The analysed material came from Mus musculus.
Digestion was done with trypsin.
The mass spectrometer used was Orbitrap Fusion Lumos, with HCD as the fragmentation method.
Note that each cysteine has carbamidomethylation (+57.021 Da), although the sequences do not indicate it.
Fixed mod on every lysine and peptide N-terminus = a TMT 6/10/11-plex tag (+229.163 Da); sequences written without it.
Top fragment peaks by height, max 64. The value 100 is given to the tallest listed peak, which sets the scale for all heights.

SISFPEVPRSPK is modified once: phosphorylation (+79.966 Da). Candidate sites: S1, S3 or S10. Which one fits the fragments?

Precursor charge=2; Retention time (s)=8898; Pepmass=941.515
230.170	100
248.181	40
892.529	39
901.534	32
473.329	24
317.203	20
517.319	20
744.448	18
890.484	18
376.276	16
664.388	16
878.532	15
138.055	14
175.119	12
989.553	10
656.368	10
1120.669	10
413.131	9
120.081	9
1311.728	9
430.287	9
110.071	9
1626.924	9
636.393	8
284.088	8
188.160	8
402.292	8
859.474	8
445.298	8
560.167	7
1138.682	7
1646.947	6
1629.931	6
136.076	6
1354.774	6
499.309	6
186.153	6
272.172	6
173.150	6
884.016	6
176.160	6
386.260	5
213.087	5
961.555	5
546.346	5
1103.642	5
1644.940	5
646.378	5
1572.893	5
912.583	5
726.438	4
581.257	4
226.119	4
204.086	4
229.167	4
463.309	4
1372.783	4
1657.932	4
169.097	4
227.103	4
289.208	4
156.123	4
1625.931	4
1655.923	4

The observation of b3 at 517.319, b4 at 664.388 and b6 at 890.484 is consistent with S10 and inconsistent with S3. A modification at S10 accounts for b1 at 317.203, b3 at 517.319 and b6 at 890.484, whereas one at S1 does not. With the modification at S10, the peptide reads SISFPEVPRS[Phospho]PK.

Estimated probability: 0.99
Marked peaks:
mz,ion
376.276,y1
473.329,y2
317.203,b1
430.287,b2
517.319,b3
664.388,b4
890.484,b6
989.553,b7
1120.669,y8-H3PO4
1354.774,y10-H3PO4
499.309,b3-H2O
646.378,b4-H2O
1311.728,b10-H3PO4
656.368,b10-H3PO4++
289.208,a1
402.292,a2
636.393,a4
961.555,a7
892.529,parent-H3PO4++
120.081,imm(F)
230.170,intact tag